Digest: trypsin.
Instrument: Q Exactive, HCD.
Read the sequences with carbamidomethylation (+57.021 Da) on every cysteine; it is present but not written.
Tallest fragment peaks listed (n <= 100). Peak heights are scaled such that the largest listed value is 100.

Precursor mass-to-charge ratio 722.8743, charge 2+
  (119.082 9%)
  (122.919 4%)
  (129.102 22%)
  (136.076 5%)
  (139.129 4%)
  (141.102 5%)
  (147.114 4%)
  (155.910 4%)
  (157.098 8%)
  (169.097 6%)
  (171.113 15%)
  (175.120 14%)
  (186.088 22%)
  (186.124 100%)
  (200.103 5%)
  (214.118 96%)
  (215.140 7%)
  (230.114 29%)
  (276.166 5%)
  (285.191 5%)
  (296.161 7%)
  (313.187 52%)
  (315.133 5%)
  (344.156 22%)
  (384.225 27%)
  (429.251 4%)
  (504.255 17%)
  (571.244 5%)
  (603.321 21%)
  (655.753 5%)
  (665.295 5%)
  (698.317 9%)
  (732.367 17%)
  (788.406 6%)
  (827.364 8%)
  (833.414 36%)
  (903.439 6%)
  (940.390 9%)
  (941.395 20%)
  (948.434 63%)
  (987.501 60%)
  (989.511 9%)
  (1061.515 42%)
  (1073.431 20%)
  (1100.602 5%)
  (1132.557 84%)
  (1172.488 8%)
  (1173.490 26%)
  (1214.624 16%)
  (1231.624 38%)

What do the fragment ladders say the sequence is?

The uncharged mass of the precursor at m/z 722.8743 (2+) is 1443.734 Da.

In the y series, reading runs from the C-terminus and begins at water plus a proton (19.018):
y1 175.120: +156.102 = R
y? 504.255: +329.135 = an unread stretch
y? 603.321: +99.066 = V
y? 732.367: +129.046 = E
y? 833.414: +101.047 = T
y? 948.434: +115.020 = D
y? 1061.515: +113.081 = L/I
y? 1132.557: +71.042 = A
y? 1231.624: +99.067 = V
Remainder from the last y ion to MH+: 213.12 = a gap consistent with G + R, or N + V

For the b series, read from the N-terminus and start from a proton (1.007):
b2 214.118: +213.111 = a gap consistent with G + R, or N + V
b3 313.187: +99.069 = V
b4 384.225: +71.038 = A

So far the sequence reads <gap 213.111>VALDTEV<gap 329.135>R, with masses in place of the unread parts. L is written for L/I.

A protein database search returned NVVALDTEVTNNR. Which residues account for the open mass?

213.111 = NV (calculated 213.111)
329.135 = TNN (calculated 329.134)
Whole peptide: calculated 1443.732 Da, measured 1443.734.

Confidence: 99%
Explained peaks: 171.113 internal VA, 175.120 y1, 186.124 a2, 214.118 b2, 285.191 a3, 296.161 b3-NH3, 313.187 b3, 384.225 b4, 504.255 y4, 603.321 y5, 732.367 y6, 833.414 y7, 948.434 y8, 1061.515 y9, 1132.557 y10, 1214.624 y11-NH3, 1231.624 y11